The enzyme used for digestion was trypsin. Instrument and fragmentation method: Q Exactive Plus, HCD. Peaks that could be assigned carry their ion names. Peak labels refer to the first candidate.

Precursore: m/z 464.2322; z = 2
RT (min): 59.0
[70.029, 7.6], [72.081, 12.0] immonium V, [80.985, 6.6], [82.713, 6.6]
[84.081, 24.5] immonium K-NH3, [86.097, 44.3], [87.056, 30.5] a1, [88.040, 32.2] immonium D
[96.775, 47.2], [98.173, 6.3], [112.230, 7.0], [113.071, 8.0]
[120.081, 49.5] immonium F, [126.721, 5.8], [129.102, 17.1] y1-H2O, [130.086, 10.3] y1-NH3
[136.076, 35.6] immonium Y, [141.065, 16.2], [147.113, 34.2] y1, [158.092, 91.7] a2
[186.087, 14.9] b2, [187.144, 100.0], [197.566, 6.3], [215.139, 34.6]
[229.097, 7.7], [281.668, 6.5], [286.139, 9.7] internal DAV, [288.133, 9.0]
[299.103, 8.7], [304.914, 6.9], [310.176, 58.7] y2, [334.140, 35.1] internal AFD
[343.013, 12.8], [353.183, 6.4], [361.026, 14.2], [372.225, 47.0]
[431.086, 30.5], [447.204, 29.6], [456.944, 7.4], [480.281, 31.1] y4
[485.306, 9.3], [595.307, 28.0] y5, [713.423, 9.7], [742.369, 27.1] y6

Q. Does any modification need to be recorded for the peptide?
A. None.

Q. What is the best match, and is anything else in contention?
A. NAFDAVYK - firm, 99%

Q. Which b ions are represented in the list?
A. b2.

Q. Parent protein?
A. Oligopeptidase PepF (pepF, O31605, Bacillus subtilis), residues 282 to 289.